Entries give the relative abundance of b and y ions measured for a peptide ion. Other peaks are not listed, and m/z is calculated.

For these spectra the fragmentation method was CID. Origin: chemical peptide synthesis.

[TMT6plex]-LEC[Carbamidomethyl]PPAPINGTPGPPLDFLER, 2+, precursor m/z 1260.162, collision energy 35
417.25=10 y(3); 472.30=220 b(2)
564.31=470 y(4); 632.33=440 b(3)
679.34=30 y(5); 729.38=90 b(4)
811.93=20 y(15)^2; 826.43=40 b(5)
847.45=10 y(16)^2; 889.48=40 y(7)
895.98=30 y(17)^2; 897.47=490 b(6)
944.50=380 y(18)^2; 986.53=180 y(8)
994.52=20 b(7); 1024.52=30 y(19)^2
1043.55=110 y(9); 1107.61=140 b(8)
1140.60=1000 y(10); 1221.65=160 b(9)
1241.65=90 y(11); 1278.67=40 b(10)
1298.67=150 y(12); 1379.72=360 b(11)
1412.72=140 y(13); 1525.80=20 y(14)
1533.79=90 b(13); 1622.85=540 y(15)
1693.89=80 y(16); 1790.94=120 y(17)
1840.98=20 b(16); 1888.00=500 y(18)
1956.01=160 b(17)

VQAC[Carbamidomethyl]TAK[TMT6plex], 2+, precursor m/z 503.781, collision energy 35
228.13=360 b(2); 299.17=190 b(3)
354.70=20 y(4)^2; 376.28=470 y(1)
390.22=80 y(5)^2; 447.31=340 y(2)
454.25=110 y(6)^2; 459.20=180 b(4)
548.36=330 y(3); 560.25=80 b(5)
631.29=160 b(6); 708.39=330 y(4)
779.43=1000 y(5)

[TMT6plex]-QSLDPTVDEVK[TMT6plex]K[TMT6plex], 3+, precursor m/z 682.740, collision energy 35
358.23=59 b(1); 367.27=13 y(2)^2
376.28=164 y(1); 416.80=86 y(3)^2
445.26=33 b(2); 481.33=658 y(4)^2
538.84=53 y(5)^2; 558.34=46 b(3)
588.37=46 y(6)^2; 638.90=46 y(7)^2
673.37=1000 b(4); 687.42=92 y(8)^2
733.53=66 y(2); 744.94=66 y(9)^2
770.42=7 b(5); 801.48=39 y(10)^2
832.60=39 y(3); 835.97=105 b(11)^2
845.00=171 y(11)^2; 871.47=20 b(6)
961.64=20 y(4); 970.54=20 b(7)
1076.67=46 y(5); 1085.57=164 b(8)
1214.61=26 b(9); 1313.68=7 b(10)
1373.84=13 y(8)

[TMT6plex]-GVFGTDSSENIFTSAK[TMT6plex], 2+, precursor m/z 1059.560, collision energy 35
376.28=170 y(1); 386.26=150 b(2)
447.31=120 y(2); 533.33=160 b(3)
534.34=250 y(3); 590.35=90 b(4)
635.39=260 y(4); 691.40=100 b(5)
764.89=30 y(12)^2; 782.46=430 y(5)
806.42=1000 b(6); 866.93=10 y(14)^2
893.46=100 b(7); 895.55=110 y(6)
980.49=90 b(8); 1009.59=210 y(7)
1109.53=160 b(9); 1138.63=70 y(8)
1223.57=230 b(10); 1225.66=130 y(9)
1312.69=750 y(10); 1336.66=240 b(11)
1427.72=100 y(11); 1483.73=170 b(12)
1528.77=50 y(12); 1584.77=90 b(13)
1585.79=230 y(13); 1671.81=40 b(14)
1732.86=150 y(14); 1742.84=50 b(15)
1831.93=20 y(15)

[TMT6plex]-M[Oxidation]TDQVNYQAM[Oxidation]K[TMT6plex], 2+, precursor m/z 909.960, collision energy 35
376.28=235 y(1); 377.21=118 b(1)
523.31=59 y(2); 593.28=706 b(3)
594.35=177 y(3); 721.34=294 b(4)
722.41=177 y(4); 820.41=294 b(5)
885.47=235 y(5); 934.45=59 b(6)
999.51=235 y(6); 1097.51=118 b(7)
1098.58=118 y(7); 1225.57=177 b(8)
1226.64=1000 y(8); 1296.61=59 b(9)
1442.71=118 y(10); 1443.64=118 b(10)

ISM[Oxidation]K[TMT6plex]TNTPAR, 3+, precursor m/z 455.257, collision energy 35
175.12=20 y(1); 201.12=50 b(2)
330.18=40 y(6)^2; 343.21=210 y(3)
348.16=20 b(3); 353.21=290 b(4)^2
403.74=160 b(5)^2; 444.26=1000 y(4)
460.76=20 b(6)^2; 508.81=230 y(7)^2
511.28=80 b(7)^2; 558.30=180 y(5)
559.81=80 b(8)^2; 582.32=260 y(8)^2
595.33=30 b(9)^2; 625.84=230 y(9)^2
659.35=140 y(6)